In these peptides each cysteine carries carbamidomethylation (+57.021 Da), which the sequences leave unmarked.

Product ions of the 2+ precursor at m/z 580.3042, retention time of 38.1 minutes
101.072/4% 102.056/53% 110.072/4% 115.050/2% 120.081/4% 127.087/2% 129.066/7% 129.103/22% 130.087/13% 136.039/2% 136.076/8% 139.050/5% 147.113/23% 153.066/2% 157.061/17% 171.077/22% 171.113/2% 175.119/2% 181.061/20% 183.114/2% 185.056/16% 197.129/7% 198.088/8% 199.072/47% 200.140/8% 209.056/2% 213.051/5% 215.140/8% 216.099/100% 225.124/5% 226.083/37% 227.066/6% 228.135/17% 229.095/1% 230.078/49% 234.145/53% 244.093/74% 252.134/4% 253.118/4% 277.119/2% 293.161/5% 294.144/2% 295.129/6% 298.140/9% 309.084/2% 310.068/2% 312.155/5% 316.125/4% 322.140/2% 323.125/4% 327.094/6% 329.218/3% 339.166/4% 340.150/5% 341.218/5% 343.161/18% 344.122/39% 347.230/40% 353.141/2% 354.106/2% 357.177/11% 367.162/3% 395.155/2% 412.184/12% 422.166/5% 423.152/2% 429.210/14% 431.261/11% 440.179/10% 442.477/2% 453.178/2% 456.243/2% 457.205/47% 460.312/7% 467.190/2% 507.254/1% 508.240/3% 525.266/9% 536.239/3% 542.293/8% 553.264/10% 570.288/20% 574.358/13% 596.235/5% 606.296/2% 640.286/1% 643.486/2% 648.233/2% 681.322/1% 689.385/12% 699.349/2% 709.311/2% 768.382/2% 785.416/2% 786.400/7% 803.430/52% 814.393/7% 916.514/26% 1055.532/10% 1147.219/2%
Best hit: NEINDNILSK
Est. probability: 0.99
Modifications: none | Molecular formula: C48H82N14O19 | Mass error: +5.0 ppm | Share of listed intensity explained: 64% | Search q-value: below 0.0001 | Neutral mass: 1158.594 Da | Stretches of unproven order: N1-E2
Fragment annotation: a2 = 216.099, b2 = 244.093, imm. E = 102.056, y2 = 234.145, y7 = 803.430, int(ND) = 230.078, int(INDN) = 457.205, y3 = 347.230, int(NDN) = 344.122, b2-H2O = 226.083, y8 = 916.514, y1 = 147.113, y1-H2O = 129.103, int(IND) = 343.161, int(IN) = 228.135, y1-NH3 = 130.087, y5 = 574.358, y6 = 689.385, b3 = 357.177, int(IN-CO) = 200.140, y4 = 460.312, y7-NH3 = 786.400, b2-NH3 = 227.066, int(NIL) = 341.218, b3-NH3 = 340.150, b3-H2O = 339.166, y3-H2O = 329.218, y7-H2O = 785.416, int(DNIL) = 456.243

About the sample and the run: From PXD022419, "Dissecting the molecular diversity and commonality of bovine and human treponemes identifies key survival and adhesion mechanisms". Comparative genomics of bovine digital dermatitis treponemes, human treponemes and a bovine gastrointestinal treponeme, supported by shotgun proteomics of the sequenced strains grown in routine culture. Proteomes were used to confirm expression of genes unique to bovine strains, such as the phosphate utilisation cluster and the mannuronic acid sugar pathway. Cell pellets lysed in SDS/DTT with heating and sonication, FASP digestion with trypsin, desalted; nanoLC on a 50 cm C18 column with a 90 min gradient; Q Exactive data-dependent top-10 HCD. Proteolysis was carried out with trypsin. Spectrometer: Q Exactive.